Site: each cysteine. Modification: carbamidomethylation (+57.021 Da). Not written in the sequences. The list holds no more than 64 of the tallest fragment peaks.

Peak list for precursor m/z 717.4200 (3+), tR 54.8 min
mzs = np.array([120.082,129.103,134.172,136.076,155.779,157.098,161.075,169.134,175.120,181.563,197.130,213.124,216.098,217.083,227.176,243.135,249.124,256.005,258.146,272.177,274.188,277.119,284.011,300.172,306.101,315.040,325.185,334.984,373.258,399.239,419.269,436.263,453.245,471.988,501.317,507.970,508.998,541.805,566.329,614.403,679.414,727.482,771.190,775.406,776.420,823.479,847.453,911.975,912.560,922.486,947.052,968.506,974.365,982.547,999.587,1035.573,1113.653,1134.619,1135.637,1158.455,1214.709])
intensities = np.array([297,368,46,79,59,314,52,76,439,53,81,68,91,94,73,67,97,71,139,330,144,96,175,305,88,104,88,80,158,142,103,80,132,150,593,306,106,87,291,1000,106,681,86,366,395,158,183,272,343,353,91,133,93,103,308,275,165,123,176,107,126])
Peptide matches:
  GVTPVQQILTNSGQLLQVVR | 99%
Modified residues: none | Monoisotopic mass: 2149.2219 Da | Precursor error: +7.6 ppm | Matched intensity: 52% | Cleavages seen: 13 of 19 | Organism: Homo sapiens | Residues the ladder does not order: G1-V2, P4-I8, G13-Q14
Peak identities: 129.103 (a2), 157.098 (b2), 169.134 (internal PV-CO), 175.120 (y1), 197.130 (internal PV), 216.098 (internal TN), 227.176 (internal IL), 258.146 (b3), 274.188 (y2), 373.258 (y3), 436.263 (b5-H2O), 453.245 (internal PVQQ), 501.317 (y4), 566.329 (internal PVQQI), 614.403 (y5), 679.414 (internal PVQQIL), 727.482 (y6), 823.479 (b8), 912.560 (y8), 947.052 (y17^2), 999.587 (y9), 1113.653 (y10), 1134.619 (b11-NH3), 1214.709 (y11)

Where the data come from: Organism: Homo sapiens. Tandem mass spectra were obtained by HCD.